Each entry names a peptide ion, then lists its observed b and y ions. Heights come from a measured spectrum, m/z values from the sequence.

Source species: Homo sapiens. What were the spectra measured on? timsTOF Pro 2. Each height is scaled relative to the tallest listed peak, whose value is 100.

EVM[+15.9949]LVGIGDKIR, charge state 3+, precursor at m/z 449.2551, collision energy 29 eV
288.203   71.0 = y2
379.730   39.1 = y7^2
416.298   70.3 = y3
588.346   90.6 = y5
645.328   48.6 = b6
701.430   45.7 = y6
758.452   100.0 = y7
857.520   15.2 = y8
970.604   47.8 = y9

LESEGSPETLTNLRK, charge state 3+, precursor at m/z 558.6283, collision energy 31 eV
243.134   45.2 = b2
330.166   33.0 = b3
416.298   35.5 = y3
459.209   42.1 = b4
487.785   56.8 = y8^2
530.341   31.0 = y4
536.311   85.3 = y9^2
579.828   73.6 = y10^2
603.262   35.0 = b6
608.338   93.4 = y11^2
631.389   45.7 = y5
672.859   49.2 = y12^2
700.315   12.7 = b7
716.376   100.0 = y13^2
744.473   44.7 = y6
780.897   57.4 = y14^2
845.520   5.1 = y7
930.405   13.2 = b9
974.563   37.6 = y8
1071.616   45.7 = y9
1215.669   16.2 = y11

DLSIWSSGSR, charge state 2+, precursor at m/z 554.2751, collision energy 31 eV
229.118   48.5 = b2
316.150   70.6 = b3
319.172   40.7 = y3
406.204   40.7 = y4
493.237   75.2 = y5
615.314   36.1 = b5
679.316   83.5 = y6
792.400   100.0 = y7
846.399   31.4 = b8
879.432   82.5 = y8

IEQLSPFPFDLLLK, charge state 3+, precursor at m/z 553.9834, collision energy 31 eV
260.197   70.7 = y2
373.281   52.9 = y3
773.929   100.0 = y13^2
1059.551   32.8 = b9
1174.578   7.1 = b10
1176.666   57.8 = y10
1287.662   6.4 = b11
1400.746   13.6 = b12

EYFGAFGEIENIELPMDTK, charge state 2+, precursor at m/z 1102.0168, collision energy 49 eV
248.160   9.6 = y2
363.187   11.1 = y3
568.240   64.9 = b5
591.281   100.0 = y5
704.365   41.8 = y6
715.309   33.2 = b6
833.407   12.0 = y7
901.373   27.9 = b8
946.491   18.3 = y8
1014.457   18.3 = b9
1060.534   21.2 = y9
1143.499   13.9 = b10
1189.577   4.3 = y10
1302.661   20.7 = y11
1370.626   28.9 = b12
1431.704   25.5 = y12
1488.725   20.7 = y13
1499.669   4.3 = b13
1612.753   4.3 = b14
1635.793   11.1 = y14

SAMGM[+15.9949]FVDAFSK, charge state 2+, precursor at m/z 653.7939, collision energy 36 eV
452.250   84.9 = y4
567.277   68.5 = y5
666.346   50.7 = y6
813.414   56.2 = y7
926.375   27.4 = b9
960.450   100.0 = y8
1017.471   53.4 = y9

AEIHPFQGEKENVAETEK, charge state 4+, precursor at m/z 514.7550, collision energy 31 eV
377.203   18.7 = y3
440.719   76.9 = b8^2
451.230   70.9 = b4
506.246   68.7 = y4
524.269   79.8 = y9^2
548.283   47.8 = b5
577.283   100.0 = y5
617.302   53.7 = y11^2
676.351   50.0 = y6
690.831   47.8 = b12^2
695.351   84.3 = b6
754.865   58.9 = y13^2
790.394   44.0 = y7
803.391   65.7 = y14^2
919.437   34.3 = y8
1009.474   50.7 = b9
1047.532   55.2 = y9
1176.574   32.8 = y10
1233.596   49.2 = y11

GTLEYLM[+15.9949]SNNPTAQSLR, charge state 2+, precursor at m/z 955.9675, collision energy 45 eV
375.235   95.8 = y3
401.203   9.5 = b4
503.294   68.4 = y4
564.266   96.8 = b5
574.331   37.9 = y5
772.431   33.7 = y7
824.386   42.1 = b7
886.474   81.1 = y8
911.418   90.5 = b8
1000.517   47.4 = y9
1087.549   50.5 = y10
1234.584   100.0 = y11
1347.669   27.4 = y12
1510.732   41.1 = y13
1536.700   57.9 = b14
1639.774   60.0 = y14

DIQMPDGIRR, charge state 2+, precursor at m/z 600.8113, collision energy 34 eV
357.177   100.0 = b3
488.217   56.5 = b4
501.326   29.9 = y4
616.353   26.0 = y5
700.297   44.2 = b6
713.405   42.8 = y6
844.446   22.7 = y7
870.403   17.5 = b8
972.504   73.4 = y8
1026.504   20.8 = b9

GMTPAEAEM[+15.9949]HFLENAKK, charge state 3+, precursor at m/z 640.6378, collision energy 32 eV
290.117   43.5 = b3
460.288   44.9 = y4
589.330   45.6 = y5
631.814   70.8 = y10^2
667.332   80.3 = y11^2
702.414   38.1 = y6
731.853   48.3 = y12^2
767.372   54.4 = y13^2
815.898   100.0 = y14^2
849.483   51.0 = y7
866.422   95.2 = y15^2
986.542   40.1 = y8
1262.620   31.3 = y10
1333.657   13.6 = y11